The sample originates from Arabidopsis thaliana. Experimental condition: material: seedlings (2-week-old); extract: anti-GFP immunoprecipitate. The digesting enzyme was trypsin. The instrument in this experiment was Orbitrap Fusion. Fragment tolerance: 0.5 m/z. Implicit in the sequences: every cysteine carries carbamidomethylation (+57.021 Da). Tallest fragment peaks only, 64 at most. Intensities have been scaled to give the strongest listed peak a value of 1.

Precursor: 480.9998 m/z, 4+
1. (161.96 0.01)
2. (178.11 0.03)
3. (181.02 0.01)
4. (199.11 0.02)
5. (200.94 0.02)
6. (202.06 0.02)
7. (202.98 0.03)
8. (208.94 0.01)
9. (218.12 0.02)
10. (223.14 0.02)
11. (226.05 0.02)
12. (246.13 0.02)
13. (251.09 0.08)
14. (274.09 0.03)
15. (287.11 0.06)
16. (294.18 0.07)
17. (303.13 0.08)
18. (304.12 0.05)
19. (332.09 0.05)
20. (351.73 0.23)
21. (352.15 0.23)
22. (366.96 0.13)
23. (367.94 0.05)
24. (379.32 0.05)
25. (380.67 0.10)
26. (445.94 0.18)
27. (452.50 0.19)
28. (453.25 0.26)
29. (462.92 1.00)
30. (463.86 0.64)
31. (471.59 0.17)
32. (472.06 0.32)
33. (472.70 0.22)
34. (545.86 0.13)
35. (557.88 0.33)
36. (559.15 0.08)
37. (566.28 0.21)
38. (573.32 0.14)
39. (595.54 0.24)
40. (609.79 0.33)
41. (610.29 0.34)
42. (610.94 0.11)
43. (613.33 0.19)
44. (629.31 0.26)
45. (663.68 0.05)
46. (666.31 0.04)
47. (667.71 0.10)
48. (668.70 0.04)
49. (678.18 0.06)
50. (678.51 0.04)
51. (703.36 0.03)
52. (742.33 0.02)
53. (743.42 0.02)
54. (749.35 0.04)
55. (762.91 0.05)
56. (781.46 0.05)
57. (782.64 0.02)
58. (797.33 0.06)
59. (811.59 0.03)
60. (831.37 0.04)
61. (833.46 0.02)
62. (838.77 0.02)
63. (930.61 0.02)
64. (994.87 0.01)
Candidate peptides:
#1 HLMALHGAVCEDKVNVK [very strong]
Mods: only the fixed ones
Chemical formula: C82H137N25O24S2
Calculated mass: 1919.9710 Da
Error: -0.5 ppm
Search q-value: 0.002
Neutral mass: 1919.970 Da
Matched peaks: a2 223.14; y2 246.13; b2 251.09; y5 2+ 294.18; y6 2+ 351.73; b7 2+ 380.67; b12 3+ 445.94; b4 453.25; y9 2+ or b10 2+ 545.86; y15 3+ 557.88; b5 566.28; y16 3+ 595.54; y11 2+ 609.79; b12 2+ 667.71; y12 2+ 678.51; b6 703.36; b7-H2O 742.33; b14 2+ 781.46; b9 930.61